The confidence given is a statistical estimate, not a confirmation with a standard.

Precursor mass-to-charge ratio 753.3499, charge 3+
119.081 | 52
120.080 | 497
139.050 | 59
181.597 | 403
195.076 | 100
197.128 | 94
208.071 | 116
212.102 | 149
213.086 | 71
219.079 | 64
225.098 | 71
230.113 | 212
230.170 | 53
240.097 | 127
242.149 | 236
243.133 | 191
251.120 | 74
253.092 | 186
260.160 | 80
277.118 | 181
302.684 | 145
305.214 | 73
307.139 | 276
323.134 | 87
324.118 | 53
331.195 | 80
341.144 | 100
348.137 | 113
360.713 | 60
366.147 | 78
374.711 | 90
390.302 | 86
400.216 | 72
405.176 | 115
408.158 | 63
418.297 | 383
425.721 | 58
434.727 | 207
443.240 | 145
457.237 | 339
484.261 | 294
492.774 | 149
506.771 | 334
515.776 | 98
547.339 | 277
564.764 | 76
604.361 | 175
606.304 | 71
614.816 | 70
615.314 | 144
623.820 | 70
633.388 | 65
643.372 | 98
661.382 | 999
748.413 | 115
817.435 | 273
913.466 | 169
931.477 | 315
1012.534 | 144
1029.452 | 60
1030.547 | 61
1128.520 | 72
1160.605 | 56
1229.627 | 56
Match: (tmtpro)-LEGGS(ph)S(ph)PAPGPIVAQEER [about even, 60%]; else something unlisted [about even, 40%]
Labelled peaks: 661.382 (b4) | 418.297 (b1) | 547.339 (b2) | 604.361 (b3) | 643.372 (b4-H2O) | 390.302 (a1) | 305.214 (intact tag) | 623.820 (y12-NH3²⁺) | 633.388 (a4)

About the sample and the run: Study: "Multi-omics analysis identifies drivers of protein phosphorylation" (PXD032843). The sample was prepared from Mus musculus. Urea lysis, reduction/alkylation, Lys-C/trypsin digestion, TMT16plex (heart, kidney) or TMT11plex (liver) labelling with pooled reference channel, Fe-NTA phosphopeptide enrichment; nanoLC on Orbitrap Eclipse/Lumos, SPS-MS3, FAIMS. Sample details: strain: Collaborative Cross strains (mixed in multiplex); material: heart; treatment: fasted 6 hours; extract: Fe-NTA phosphopeptide enrichment; multiplexed samples: male and female mice of 58 Collaborative Cross strains plus pooled reference. The sample was digested using trypsin. Fragmentation: HCD.